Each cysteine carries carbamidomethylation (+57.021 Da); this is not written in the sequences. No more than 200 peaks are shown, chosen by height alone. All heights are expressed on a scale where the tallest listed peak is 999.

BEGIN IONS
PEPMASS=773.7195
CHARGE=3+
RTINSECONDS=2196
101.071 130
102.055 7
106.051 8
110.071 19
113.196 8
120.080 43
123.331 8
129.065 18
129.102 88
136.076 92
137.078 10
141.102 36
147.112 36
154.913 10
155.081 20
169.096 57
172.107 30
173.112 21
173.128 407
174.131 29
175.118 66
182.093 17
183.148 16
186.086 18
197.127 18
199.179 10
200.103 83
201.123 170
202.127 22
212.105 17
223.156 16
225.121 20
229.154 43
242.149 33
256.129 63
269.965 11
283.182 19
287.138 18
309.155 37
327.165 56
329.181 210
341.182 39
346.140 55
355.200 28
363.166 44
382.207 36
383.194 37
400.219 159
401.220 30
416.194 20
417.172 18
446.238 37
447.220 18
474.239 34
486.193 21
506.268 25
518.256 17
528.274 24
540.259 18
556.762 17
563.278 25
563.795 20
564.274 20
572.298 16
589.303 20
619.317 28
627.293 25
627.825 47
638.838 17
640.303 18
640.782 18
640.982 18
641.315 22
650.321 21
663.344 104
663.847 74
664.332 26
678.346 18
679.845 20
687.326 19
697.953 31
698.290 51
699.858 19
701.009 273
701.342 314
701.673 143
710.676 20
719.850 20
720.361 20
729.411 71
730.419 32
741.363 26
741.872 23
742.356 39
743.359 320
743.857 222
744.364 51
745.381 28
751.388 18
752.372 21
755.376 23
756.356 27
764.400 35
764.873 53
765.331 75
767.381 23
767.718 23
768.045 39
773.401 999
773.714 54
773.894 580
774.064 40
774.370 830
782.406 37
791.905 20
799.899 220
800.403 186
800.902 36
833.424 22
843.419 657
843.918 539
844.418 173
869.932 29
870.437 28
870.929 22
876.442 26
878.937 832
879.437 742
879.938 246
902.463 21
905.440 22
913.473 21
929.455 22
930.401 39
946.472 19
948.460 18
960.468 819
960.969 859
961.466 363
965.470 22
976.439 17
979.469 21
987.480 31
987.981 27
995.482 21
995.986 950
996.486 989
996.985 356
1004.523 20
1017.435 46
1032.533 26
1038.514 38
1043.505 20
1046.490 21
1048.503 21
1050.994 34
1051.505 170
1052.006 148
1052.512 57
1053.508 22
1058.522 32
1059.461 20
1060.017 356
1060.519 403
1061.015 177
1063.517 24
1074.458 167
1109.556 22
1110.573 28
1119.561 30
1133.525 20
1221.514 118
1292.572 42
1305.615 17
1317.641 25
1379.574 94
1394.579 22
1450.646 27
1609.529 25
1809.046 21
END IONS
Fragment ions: 175.118 [y(1)], 528.274 [y(9)^2], 563.795 [y(10)^2], 627.825 [y(11)^2], 663.344 [y(12)^2], 743.359 [y(13)^2], 799.899 [y(14)^2], 843.419 [y(15)^2], 878.937 [y(16)^2], 960.468 [y(17)^2], 995.986 [y(18)^2], 1060.017 [y(19)^2], 201.123 [b(2)], 329.181 [b(3)], 400.219 [b(4)], 563.278 [b(5)], 782.406 [y(6)-17], 1038.514 [y(9)-17], 1109.556 [y(10)-17], 619.317 [y(11)-17^2], 869.932 [y(16)-18^2], 987.480 [y(18)-17^2], 1051.505 [y(19)-17^2], 382.207 [b(4)-18], 383.194 [b(4)-17], 173.128 [a(2)], 768.045 [prec-17^3], 773.714 [prec^3], 129.065 [int. AG], 141.102 [int. AP-28], 169.096 [int. AP], 172.107 [int. QA-28], 186.086 [int. GQ], 200.103 [int. QA], 242.149 [int. LQ], 363.166 [int. QAY], 101.071 [imm. Q], 136.076 [imm. Y], 137.078 [imm. Y M+1], 174.131 [a(2) M+1], 202.127 [b(2) M+1], 401.220 [b(4) M+1], 663.847 [y(12)^2 M+1], 743.857 [y(13)^2 M+1], 744.364 [y(13)^2 M+2], 800.403 [y(14)^2 M+1], 800.902 [y(14)^2 M+2], 843.918 [y(15)^2 M+1], 844.418 [y(15)^2 M+2], 870.437 [y(16)-18^2 M+1], 879.437 [y(16)^2 M+1], 879.938 [y(16)^2 M+2], 960.969 [y(17)^2 M+1], 961.466 [y(17)^2 M+2], 987.981 [y(18)-17^2 M+1], 996.486 [y(18)^2 M+1], 996.985 [y(18)^2 M+2], 1052.006 [y(19)-17^2 M+1], 1052.512 [y(19)-17^2 M+2], 1060.519 [y(19)^2 M+1], 1061.015 [y(19)^2 M+2]
Top hit: SLQAYASLCAQAGQAPAWRNR (near certain, 99%)
Elemental formula: C99H155N33O30S | Calculated monoisotopic mass: 2318.1338 Da | Neutral mass: 2318.137 Da

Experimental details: Recorded for this sample: run type: standard. Fragmentation technique: HCD. No biological sample was used; the peptides were synthesised.